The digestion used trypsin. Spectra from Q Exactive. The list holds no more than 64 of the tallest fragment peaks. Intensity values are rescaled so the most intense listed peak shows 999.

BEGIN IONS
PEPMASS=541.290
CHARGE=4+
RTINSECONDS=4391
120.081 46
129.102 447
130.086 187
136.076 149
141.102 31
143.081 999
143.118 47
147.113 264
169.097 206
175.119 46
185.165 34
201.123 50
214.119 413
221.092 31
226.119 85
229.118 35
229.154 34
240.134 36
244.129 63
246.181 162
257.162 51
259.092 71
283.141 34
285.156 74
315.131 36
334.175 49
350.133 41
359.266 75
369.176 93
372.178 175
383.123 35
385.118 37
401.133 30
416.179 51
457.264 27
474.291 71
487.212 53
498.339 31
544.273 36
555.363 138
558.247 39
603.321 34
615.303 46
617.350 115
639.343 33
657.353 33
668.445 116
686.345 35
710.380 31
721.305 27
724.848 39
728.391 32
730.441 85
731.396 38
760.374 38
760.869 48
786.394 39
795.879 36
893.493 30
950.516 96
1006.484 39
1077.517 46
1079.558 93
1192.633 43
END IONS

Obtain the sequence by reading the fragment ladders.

In neutral form, the 4+ precursor at m/z 541.290 has a mass of 2161.131 Da.

y ions read from the C-terminal end; the starting point is water plus a proton (19.018):
y1 147.113: +128.095 = K
y2 246.181: +99.068 = V
y3 359.266: +113.085 = L/I
y4 474.291: +115.025 = D
y5 617.350: +143.059 = E(+14.02)
y6 730.441: +113.091 = L/I
y7 893.493: +163.052 = Y
y8 950.516: +57.023 = G
y9 1079.558: +129.042 = E
y10 1192.633: +113.075 = L/I
Subtracting the last y ion from MH+: 969.51 = a gap (residues unknown)

Start at 1.007 (a proton) and follow the b series from the N-terminus:
b2 143.081: +142.074 = a gap consistent with A + A
b3 214.119: +71.038 = A
b4 285.156: +71.037 = A

b 285.156 plus y 1192.633 differs from the neutral mass plus two protons by 685.36 = a gap (residues unknown)

From these steps alone: [gap 142.074]AA[gap 685.36]LEGYLE[Methyl]DLVK. Leu and Ile weigh the same, so both are written L.

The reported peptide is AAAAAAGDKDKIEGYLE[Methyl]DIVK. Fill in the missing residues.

AA accounts for the 142.074 gap (calc. 142.074).
AAGDKDK accounts for the 685.36 gap (calc. 685.340).
Peptide mass: 2161.127 Da (calculated).

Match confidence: 0.90
Fragment ions: 129.102 is y1-H2O, 130.086 is y1-NH3, 136.076 is imm(Y), 143.081 is b2, 147.113 is y1, 201.123 is DI-CO internal, 214.119 is b3, 221.092 is GY internal, 229.118 is DI internal, 229.154 is y2-NH3, 244.129 is DK internal, 246.181 is y2, 257.162 is a4, 259.092 is E[Methyl]D internal, 285.156 is b4, 315.131 is AAGD internal, 334.175 is GYL internal, 350.133 is EGY internal, 359.266 is y3, 372.178 is LE[Methyl]D internal, 416.179 is GDKD internal, 457.264 is y4-NH3, 474.291 is y4, 617.350 is y5, 730.441 is y6, 893.493 is y7, 950.516 is y8, 1079.558 is y9, 1192.633 is y10